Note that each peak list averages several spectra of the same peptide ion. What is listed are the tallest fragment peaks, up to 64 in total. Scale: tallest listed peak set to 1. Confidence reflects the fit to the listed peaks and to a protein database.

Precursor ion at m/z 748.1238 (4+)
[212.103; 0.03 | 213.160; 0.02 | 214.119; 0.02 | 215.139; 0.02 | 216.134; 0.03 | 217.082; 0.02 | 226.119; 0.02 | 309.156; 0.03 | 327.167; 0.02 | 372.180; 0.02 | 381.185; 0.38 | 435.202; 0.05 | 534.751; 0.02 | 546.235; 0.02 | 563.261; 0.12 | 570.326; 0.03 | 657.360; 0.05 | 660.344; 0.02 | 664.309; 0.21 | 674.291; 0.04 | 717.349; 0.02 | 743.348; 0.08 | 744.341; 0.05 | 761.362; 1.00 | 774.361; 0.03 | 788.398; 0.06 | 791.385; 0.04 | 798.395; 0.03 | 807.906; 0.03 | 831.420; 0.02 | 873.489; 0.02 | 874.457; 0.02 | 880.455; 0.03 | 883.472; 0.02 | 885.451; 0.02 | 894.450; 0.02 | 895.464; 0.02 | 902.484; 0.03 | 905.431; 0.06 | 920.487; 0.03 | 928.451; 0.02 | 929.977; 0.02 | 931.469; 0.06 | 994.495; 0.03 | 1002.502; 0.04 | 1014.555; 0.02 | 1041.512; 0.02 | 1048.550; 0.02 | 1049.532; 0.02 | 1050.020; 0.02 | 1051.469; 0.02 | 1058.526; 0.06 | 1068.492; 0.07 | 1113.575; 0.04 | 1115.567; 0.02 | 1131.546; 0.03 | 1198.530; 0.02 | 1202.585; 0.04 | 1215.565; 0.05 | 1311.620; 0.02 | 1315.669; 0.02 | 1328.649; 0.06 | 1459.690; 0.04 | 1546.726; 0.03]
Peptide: GMVNNKFNYFIMSKLAEAGIPTQMER
P(correct): 99%
PTMs: none; Calculated monoisotopic mass: 2988.4660 Da; Bond coverage: 17 of 25; Source protein: Phosphoribosylaminoimidazole-succinocarboxamide synthase (purC, P0A7D7); Protein positions: 47-72; Species: Escherichia coli; Order taken from the database: G1-F7, M24-R26
Assignments: 435.202 is y(3); 563.261 is y(4); 664.309 is y(5); 761.362 is y(6); 381.185 is y(6)^2; 931.469 is y(8); 1002.502 is y(9); 1131.546 is y(10); 1202.585 is y(11); 1315.669 is y(12); 831.420 is y(15)^2; 791.385 is b(7); 905.431 is b(8); 1068.492 is b(9); 534.751 is b(9)^2; 1215.565 is b(10); 1328.649 is b(11); 1459.690 is b(12); 1546.726 is b(13); 894.450 is b(15)^2; 929.977 is b(16)^2; 994.495 is b(17)^2; 1058.526 is b(19)^2; 546.235 is y(4)-NH3; 743.348 is y(6)-H2O; 744.341 is y(6)-NH3; 372.180 is y(6)-H2O^2; 774.361 is b(7)-NH3; 1051.469 is b(9)-NH3; 1198.530 is b(10)-NH3; 1311.620 is b(11)-NH3; 885.451 is b(15)-H2O^2; 214.119 is int. VN; 216.134 is int. SK; 309.156 is int. PTQ-H2O; 327.167 is int. PTQ

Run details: Taxonomy: Escherichia coli. The method of fragmentation was HCD.